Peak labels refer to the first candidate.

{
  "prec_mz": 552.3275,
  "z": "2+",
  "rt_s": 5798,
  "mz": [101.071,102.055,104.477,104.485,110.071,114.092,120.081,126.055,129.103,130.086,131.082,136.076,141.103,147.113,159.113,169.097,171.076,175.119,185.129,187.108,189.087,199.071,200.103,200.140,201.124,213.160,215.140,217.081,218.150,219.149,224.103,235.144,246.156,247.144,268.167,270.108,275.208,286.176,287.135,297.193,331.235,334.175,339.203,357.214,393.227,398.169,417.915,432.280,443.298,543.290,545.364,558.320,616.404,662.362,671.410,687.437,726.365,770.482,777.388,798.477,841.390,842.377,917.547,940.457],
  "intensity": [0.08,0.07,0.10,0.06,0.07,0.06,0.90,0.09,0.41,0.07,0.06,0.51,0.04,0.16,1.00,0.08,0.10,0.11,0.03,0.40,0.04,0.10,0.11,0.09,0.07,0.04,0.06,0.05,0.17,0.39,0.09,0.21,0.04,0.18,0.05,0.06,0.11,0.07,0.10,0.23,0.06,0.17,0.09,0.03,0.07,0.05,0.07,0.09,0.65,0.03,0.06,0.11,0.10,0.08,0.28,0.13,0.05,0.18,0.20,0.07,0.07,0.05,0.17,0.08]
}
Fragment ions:
120.081 imm. F
129.103 y1-H2O
130.086 y1-NH3
147.113 y1
159.113 a2
169.097 b2-H2O
187.108 b2
200.140 internal AK
213.160 internal VI
219.149 internal VF-CO
247.144 internal VF
275.208 y2
297.193 internal PAK
334.175 b3
443.298 y4
558.320 y5
671.410 y6
770.482 y7
917.547 y8
Peptide: SVFVIDPAKK
Reliability: 0.99
Other candidates: nothing close
Error: +1.6 ppm
Explained intensity: 59%
Apparently also in the isolation window: ESAQAALTLAK (2+), giving b2 217.081, y2 218.150, y3 331.235, y4 432.280, y5 545.364, y6 616.404, y7 687.437

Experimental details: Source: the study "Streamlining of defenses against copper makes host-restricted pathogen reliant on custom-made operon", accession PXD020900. Organism(s): Bordetella bronchiseptica. Sample conditions: material: cells; medium: Stainer-Scholte medium. Protein cleavage by trypsin. For these measurements the instrument was Q Exactive.